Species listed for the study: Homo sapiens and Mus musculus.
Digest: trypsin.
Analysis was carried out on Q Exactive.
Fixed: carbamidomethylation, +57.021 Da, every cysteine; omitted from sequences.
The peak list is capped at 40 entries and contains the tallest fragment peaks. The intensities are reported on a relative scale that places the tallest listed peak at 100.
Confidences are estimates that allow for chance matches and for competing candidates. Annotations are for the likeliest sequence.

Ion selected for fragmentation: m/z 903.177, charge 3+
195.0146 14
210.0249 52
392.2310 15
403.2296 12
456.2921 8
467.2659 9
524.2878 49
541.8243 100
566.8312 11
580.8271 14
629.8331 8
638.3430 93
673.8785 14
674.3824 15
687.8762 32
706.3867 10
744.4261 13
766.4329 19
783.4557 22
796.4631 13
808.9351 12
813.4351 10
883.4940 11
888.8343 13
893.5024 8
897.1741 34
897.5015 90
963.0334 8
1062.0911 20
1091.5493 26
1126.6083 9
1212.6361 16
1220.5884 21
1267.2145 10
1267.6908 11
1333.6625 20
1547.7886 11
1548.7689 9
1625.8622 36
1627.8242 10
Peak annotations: 783.4557 = y7 | 392.2310 = y7++ | 541.8243 = y10++ | 1062.0911 = y20++ | 1126.6083 = y21++ | 456.2921 = b4 | 813.4351 = b7 | 1212.6361 = b11 | 706.3867 = b13++ | 1625.8622 = b15 | 963.0334 = b18++ | 766.4329 = y7-NH3 | 796.4631 = y15-NH3++ | 897.1741 = parent-H2O+++ | 897.5015 = parent-NH3+++
ID: ISVREPMQTGIKAVDSLVPIGRGQR
How sure: 90%
PTMs: none; Matched intensity: 45%; Backbone bonds with an ion: 7 of 24; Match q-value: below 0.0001; Observed mass: 2706.509 Da; Order taken from the database: I1-R4, P6-M7, Q8-I11, K12-A13, V14-D15, S16-V18, P19-R25